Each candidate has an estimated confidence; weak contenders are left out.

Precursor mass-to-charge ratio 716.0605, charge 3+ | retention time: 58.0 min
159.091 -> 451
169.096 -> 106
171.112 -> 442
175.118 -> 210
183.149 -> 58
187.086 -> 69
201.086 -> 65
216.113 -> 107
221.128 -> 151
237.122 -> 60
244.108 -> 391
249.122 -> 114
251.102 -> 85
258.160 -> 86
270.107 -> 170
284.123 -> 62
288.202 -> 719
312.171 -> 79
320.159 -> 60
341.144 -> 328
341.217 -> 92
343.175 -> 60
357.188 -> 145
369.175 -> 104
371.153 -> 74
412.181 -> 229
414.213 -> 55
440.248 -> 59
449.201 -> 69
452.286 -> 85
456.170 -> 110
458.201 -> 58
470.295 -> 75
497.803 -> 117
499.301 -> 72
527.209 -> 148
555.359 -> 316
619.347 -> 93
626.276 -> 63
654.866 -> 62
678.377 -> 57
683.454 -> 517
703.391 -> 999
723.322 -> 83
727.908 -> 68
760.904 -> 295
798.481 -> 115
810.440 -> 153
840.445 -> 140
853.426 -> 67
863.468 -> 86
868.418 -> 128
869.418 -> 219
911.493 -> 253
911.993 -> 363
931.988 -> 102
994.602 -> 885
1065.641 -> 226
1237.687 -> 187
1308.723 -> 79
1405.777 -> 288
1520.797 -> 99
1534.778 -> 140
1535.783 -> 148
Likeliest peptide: AVIGWVDPAD(+57.02)APVDKPGLLR (90%)
Modified residues: carbamidomethylation on D10
Chemical formula: C98H156N26O28
Precursor mass error: +0.7 ppm
Explained intensity: 70%
Cleavages seen: 15 of 19
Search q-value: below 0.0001
Taxon: Phaeodactylum tricornutum
Precursor neutral mass: 2145.160 Da
Assigned peaks:
y(13) 2+	703.391
y(9)	994.602
y(2)	288.202
y(6)	683.454
W immonium	159.091
b(2)	171.112
GW internal	244.108
PAD(+57.02) internal	341.144
y(5)	555.359
y(14) 2+	760.904
y(13)	1405.777
PAD(+57.02)A internal	412.181
y(10)	1065.641
y(1)	175.118
y(11)	1237.687
y(15) 2+	810.440
IGW internal	357.188
y(9) 2+	497.803
y(7)	798.481
DPAD(+57.02) internal	456.170
GW-CO internal	216.113
PA internal	169.096
y(17) 2+	931.988
y(14)	1520.797
y(11) 2+	619.347
b(4)	341.217
y(12)	1308.723
DPA internal	284.123
y(12) 2+	654.866
GWV internal	343.175
PVDK internal	440.248
GWVD internal	458.201

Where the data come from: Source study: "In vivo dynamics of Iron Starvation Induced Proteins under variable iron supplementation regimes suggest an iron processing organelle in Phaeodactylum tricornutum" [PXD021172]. Taxon: Phaeodactylum tricornutum. Sample conditions: material: cells. Digestion: trypsin. The mass spectrometer was Q Exactive Plus.